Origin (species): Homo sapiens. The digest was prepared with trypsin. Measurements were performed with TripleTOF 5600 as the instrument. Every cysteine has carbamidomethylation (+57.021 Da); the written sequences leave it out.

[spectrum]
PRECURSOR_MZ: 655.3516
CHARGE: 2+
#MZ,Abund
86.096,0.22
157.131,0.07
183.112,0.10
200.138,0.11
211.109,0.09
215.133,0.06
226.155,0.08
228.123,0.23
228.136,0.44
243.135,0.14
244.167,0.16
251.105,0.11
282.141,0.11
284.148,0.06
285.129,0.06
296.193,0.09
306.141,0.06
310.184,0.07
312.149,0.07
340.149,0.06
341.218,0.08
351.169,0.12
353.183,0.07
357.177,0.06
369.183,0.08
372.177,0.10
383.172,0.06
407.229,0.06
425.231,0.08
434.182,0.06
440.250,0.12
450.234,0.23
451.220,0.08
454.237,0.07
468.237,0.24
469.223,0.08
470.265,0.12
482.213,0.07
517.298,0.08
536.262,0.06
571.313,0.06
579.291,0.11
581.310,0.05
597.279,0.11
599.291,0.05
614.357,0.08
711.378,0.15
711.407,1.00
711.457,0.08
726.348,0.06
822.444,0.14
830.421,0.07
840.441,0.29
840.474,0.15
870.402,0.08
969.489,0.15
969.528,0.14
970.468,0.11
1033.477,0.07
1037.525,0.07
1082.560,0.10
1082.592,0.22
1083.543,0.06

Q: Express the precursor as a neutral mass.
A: A neutral mass of 1308.689 Da follows from (m/z − 1.00728) × 2.

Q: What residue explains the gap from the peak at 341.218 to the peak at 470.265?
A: The spacing of 129.047 matches glutamate (E), whose residue mass is 129.043.

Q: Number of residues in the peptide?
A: Peptide length = 12 residues.

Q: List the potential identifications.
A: LNLEEPPSSVPK
Posterior probability: 99%
Lower-ranked matches: none

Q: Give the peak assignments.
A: y2 (244.167); y5 (517.298); y6 (614.357); y7 (711.407); y8 (840.441); y9 (969.489); y10 (1082.560); b2 (228.136); b3 (341.218); b4 (470.265); y2-H2O (226.155); y8-H2O (822.444); b2-NH3 (211.109); a2 (200.138); int. NLE (357.177); int. LEE (372.177); immonium L/I (86.096)

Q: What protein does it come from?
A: Receptor-interacting serine/threonine-protein kinase 3 (RIPK3, Q9Y572), residues 352 to 363.